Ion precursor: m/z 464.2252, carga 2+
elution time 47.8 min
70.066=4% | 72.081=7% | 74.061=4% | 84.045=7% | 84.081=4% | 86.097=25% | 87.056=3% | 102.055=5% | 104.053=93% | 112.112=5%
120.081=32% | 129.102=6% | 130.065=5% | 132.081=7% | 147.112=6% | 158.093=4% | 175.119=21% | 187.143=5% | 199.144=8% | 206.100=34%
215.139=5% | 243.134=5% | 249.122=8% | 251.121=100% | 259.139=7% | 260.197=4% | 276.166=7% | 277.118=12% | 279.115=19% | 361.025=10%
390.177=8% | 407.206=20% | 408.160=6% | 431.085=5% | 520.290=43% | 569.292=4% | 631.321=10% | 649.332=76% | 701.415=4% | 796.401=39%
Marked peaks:
- y1 +R, 175.119
- y2 +T, 276.166
- y3 +M, 407.206
- y4 +I, 520.290
- y5 +E, 649.332
- y6 +F, 796.401
- b2 +MF, 279.115
- b3 +E, 408.160
- y1-NH3, 158.093
- y2-NH3, 259.139
- y3-NH3, 390.177
- y5-H2O, 631.321
- a2, 251.121
- EI-CO internal, 215.139
- EI internal, 243.134
- FE-CO internal, 249.122
- FE internal, 277.118
- Imm-T, 74.061
- Imm-E-H2O, 84.045
- Imm-L/I, 86.097
- Imm-E, 102.055
- Imm-M, 104.053
- Imm-F, 120.081
Proposed sequence: MFEIMTR (secure)
Precursor error: +0.5 ppm; Matched intensity: 82%; Backbone bonds with an ion: 6 of 6; Species: Xenopus laevis; Precursor neutral mass: 926.436 Da; Order taken from the database: none

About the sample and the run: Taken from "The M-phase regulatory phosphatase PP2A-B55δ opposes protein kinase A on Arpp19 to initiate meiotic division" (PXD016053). The biological material was derived from Xenopus laevis. Protease for the digest: trypsin. Which instrument? Q Exactive Plus.